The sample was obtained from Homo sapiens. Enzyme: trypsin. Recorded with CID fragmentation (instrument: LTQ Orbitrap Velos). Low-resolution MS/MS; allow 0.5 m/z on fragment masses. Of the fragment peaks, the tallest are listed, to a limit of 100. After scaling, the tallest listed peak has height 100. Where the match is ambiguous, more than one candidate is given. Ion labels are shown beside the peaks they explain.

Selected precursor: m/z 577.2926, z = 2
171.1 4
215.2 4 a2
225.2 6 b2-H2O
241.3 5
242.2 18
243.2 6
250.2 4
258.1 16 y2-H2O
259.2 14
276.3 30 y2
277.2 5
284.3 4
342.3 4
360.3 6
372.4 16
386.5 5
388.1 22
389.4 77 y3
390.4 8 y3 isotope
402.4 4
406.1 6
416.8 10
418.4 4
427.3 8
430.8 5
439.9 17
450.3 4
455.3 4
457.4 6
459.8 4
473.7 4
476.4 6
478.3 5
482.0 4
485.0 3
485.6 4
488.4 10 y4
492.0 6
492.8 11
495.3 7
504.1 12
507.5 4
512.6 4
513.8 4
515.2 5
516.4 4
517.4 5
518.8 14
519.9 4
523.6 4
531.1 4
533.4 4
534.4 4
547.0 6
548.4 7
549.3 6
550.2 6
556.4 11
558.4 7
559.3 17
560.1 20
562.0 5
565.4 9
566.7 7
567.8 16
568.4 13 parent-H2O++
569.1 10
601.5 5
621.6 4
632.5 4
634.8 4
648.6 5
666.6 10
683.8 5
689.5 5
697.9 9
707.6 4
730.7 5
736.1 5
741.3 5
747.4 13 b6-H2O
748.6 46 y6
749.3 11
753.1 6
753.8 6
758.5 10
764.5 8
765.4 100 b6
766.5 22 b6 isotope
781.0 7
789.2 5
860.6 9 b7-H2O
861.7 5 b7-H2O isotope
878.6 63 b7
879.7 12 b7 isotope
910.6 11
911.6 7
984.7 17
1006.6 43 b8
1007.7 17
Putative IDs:
1) EIYPYVIQE - almost certain, 99%
PTMs: none
Monoisotopic mass: 1152.5703 Da
Error: +0.3 ppm
Intensity explained: 44%
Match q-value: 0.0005
Protein: Cytochrome c oxidase subunit 5A, mitochondrial (COX5A, P20674)
Protein positions: 121-129
Measured neutral mass: 1152.571 Da